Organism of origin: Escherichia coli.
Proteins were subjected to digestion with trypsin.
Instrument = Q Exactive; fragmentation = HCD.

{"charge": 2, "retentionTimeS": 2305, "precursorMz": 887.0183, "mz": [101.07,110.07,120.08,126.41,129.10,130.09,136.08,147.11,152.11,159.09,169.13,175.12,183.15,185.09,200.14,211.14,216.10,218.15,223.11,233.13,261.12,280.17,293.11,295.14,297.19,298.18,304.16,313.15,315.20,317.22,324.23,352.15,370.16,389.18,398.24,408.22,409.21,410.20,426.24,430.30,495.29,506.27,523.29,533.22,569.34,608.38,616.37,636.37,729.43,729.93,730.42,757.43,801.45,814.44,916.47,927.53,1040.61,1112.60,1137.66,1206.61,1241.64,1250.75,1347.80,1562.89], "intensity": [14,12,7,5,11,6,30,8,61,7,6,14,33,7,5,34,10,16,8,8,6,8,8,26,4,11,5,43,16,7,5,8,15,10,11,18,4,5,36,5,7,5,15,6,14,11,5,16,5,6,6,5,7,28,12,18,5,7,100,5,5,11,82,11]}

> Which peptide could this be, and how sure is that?
LPSQPLPIIGSGK(+68.03)IER (0.99)

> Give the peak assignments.
ion	m/z
imm Q	101.07
y(1)	175.12
a(2)	183.15
internal PS	185.09
b(2)	211.14
internal SQ	216.10
b(3)-H2O	280.17
internal PSQ-H2O	295.14
b(3)	298.18
y(2)	304.16
internal PSQ	313.15
internal LPI	324.23
a(4)	398.24
b(4)-H2O	408.22
internal PSQP	410.20
b(4)	426.24
a(5)	495.29
b(5)-NH3	506.27
b(5)	523.29
y(10) 2+	569.34
a(6)	608.38
b(6)	636.37
y(13)-H2O 2+	729.43
y(13)-H2O 2+ iso1	729.93
y(6)	757.43
y(7)	814.44
y(8)	927.53
y(9)	1040.61
y(10)	1137.66
y(11)	1250.75
y(12)	1347.80
y(14)	1562.89